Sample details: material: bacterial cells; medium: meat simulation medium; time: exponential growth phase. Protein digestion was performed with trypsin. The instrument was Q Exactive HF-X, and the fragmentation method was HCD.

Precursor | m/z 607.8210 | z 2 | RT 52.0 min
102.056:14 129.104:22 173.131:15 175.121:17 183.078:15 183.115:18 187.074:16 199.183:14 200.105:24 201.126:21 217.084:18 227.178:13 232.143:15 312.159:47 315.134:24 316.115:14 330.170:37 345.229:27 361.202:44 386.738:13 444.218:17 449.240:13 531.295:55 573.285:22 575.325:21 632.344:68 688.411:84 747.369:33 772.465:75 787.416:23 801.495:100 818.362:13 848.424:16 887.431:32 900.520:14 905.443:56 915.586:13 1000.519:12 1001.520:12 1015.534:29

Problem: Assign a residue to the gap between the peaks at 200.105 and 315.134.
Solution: The peaks are 115.029 apart, matching aspartate (D) with residue mass 115.027.

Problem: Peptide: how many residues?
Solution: 10 amino acid residues.

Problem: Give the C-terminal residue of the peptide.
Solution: Arginine (R)

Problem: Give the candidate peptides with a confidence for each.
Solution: AQDLTLPDWR (secure, 99%)

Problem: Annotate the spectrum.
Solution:
175.121  y1
183.078  b2-NH3
200.105  b2
315.134  b3
361.202  y2
573.285  y4
787.416  y6
1015.534  y8
Likely also present: KPVSYLLLGTDTGELGR, 3+, precursor 607.01. Ions: y2 232.143, y3 345.229, y5 531.295, b5 575.325, y6 632.344, b6 688.411, y7 747.369, b7 801.495, y8 848.424, y9 905.443